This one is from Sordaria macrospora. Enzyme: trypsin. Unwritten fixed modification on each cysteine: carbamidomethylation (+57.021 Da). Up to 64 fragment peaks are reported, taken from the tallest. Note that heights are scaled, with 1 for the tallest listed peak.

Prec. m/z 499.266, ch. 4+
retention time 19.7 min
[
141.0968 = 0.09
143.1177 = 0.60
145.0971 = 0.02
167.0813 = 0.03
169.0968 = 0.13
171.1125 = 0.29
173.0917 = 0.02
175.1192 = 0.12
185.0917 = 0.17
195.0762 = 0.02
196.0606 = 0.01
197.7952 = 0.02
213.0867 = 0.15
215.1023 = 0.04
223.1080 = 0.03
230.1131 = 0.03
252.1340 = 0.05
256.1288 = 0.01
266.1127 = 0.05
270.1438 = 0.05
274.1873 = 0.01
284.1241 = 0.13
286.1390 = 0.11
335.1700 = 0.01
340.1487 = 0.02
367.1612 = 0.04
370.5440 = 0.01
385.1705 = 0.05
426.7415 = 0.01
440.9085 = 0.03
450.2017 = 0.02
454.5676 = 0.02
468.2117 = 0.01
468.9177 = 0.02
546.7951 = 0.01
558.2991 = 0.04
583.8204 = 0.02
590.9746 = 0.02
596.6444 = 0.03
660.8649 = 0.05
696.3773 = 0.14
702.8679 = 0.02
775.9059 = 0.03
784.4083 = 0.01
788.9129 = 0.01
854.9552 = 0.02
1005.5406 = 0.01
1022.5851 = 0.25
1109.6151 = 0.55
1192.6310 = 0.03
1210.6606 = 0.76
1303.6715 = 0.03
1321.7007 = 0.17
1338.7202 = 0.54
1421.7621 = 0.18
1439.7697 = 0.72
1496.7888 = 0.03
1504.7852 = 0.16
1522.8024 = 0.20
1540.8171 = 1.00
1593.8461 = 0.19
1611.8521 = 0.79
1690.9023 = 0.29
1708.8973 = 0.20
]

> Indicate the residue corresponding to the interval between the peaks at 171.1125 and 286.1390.
The match is aspartate (D): gap 115.0265, residue mass 115.0269.

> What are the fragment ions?
143.1177 a2 | 145.0971 int(AT-CO) | 167.0813 int(PS-H2O) | 169.0968 int(PA) | 171.1125 b2 | 173.0917 int(AT) | 175.1192 y1 | 185.0917 int(PS) | 213.0867 int(DP) | 215.1023 int(VD) | 230.1131 int(TQ) | 252.1340 int(PAT-H2O) | 270.1438 int(PAT) | 274.1873 y2 | 284.1241 int(DPA) | 286.1390 b3 | 370.5440 y10+++ | 385.1705 int(DPAT) | 426.7415 y7++ | 546.7951 y10-NH3++ | 660.8649 y12-H2O++ | 696.3773 y6 | 854.9552 y16++ | 1022.5851 y9 | 1109.6151 y10 | 1210.6606 y11 | 1321.7007 y12-NH3 | 1338.7202 y12 | 1421.7621 y13-H2O | 1439.7697 y13 | 1522.8024 y14-H2O | 1540.8171 y14 | 1593.8461 y15-H2O | 1611.8521 y15 | 1690.9023 y16-H2O | 1708.8973 y16

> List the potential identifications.
AVDPATTQTSGLRPSTHVR (confidence 0.99)

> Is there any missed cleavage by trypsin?
No site was missed.